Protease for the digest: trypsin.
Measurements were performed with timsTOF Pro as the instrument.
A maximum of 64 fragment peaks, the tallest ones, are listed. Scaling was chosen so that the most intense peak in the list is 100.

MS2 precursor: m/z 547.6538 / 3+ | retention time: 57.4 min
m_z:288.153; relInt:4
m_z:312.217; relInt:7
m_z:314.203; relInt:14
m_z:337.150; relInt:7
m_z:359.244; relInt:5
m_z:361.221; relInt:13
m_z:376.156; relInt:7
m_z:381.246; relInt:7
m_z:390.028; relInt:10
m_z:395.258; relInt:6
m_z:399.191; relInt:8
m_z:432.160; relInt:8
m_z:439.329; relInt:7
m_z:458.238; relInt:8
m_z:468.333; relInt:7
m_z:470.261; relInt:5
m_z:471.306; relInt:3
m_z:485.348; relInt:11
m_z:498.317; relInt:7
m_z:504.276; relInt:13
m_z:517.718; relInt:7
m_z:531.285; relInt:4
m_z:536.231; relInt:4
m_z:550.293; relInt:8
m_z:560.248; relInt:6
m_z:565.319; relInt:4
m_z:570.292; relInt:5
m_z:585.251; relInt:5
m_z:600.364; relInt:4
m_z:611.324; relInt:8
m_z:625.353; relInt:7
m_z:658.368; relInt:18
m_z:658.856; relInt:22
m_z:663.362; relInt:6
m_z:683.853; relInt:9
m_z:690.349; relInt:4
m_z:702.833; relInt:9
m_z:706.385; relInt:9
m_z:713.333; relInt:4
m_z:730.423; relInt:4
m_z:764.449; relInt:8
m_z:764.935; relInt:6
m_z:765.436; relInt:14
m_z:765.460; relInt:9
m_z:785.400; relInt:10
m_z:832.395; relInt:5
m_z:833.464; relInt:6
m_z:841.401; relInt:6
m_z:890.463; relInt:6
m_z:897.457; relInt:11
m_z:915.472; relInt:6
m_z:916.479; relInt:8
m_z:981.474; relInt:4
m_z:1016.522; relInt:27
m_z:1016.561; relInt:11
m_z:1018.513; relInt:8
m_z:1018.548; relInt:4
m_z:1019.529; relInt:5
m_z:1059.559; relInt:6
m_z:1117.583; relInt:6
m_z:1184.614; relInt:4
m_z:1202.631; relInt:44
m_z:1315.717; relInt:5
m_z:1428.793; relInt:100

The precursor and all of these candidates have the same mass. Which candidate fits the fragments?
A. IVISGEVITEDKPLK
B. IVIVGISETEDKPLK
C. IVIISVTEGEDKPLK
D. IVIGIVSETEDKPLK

Choose C, IVIISVTEGEDKPLK.

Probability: 99%
Explained peaks: 485.348 y4, 600.364 y5, 915.472 y8, 458.238 y8 2+, 1016.522 y9, 1202.631 y11, 1315.717 y12, 658.368 y12 2+, 1428.793 y13, 764.449 y14 2+, 439.329 b4, 897.457 y8-H2O, 1184.614 y11-H2O, 706.385 y13-NH3 2+